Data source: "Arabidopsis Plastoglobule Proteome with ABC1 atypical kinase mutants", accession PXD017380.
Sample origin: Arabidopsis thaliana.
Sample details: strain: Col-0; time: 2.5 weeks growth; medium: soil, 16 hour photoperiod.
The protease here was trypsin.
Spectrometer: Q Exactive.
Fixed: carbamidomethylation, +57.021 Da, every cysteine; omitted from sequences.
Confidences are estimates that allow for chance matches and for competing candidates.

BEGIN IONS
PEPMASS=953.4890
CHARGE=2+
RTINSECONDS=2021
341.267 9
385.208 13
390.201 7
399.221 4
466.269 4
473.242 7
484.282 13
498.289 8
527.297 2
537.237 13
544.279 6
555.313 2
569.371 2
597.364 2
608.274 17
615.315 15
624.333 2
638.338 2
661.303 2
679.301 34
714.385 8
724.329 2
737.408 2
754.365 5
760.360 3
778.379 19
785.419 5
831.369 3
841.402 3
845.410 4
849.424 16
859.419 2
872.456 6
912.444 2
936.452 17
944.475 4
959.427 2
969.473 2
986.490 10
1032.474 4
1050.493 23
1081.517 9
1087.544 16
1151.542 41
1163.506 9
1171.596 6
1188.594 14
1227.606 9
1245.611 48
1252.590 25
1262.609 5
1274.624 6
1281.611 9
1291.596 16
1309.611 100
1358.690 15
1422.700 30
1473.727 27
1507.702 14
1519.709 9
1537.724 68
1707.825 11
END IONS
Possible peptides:
1) VVGIDLGTTNSAVAAM[Oxidation]EGGK, probability 99%
PTMs: oxidation on M16
Theoretical neutral mass: 1904.9513 Da
Intensity explained: 80%
Bond coverage: 13 of 19
Neutral mass: 1904.963 Da
Fragment matches:
390.201,y4
537.237,y5
608.274,y6
778.379,y8
849.424,y9
936.452,y10
1050.493,y11
1151.542,y12
1252.590,y13
1309.611,y14
1422.700,y15
1537.724,y16
1707.825,y18
484.282,b5
597.364,b6
544.279,y6-CH4SO
615.315,y7-CH4SO
661.303,y7-H2O
714.385,y8-CH4SO
785.419,y9-CH4SO
872.456,y10-CH4SO
986.490,y11-CH4SO
1032.474,y11-H2O
1087.544,y12-CH4SO
1188.594,y13-CH4SO
1245.611,y14-CH4SO
1291.596,y14-H2O
1358.690,y15-CH4SO
1473.727,y16-CH4SO
1519.709,y16-H2O
845.410,y18-H2O++
466.269,b5-H2O
569.371,a6
944.475,prec-H2O++
385.208,int. VGID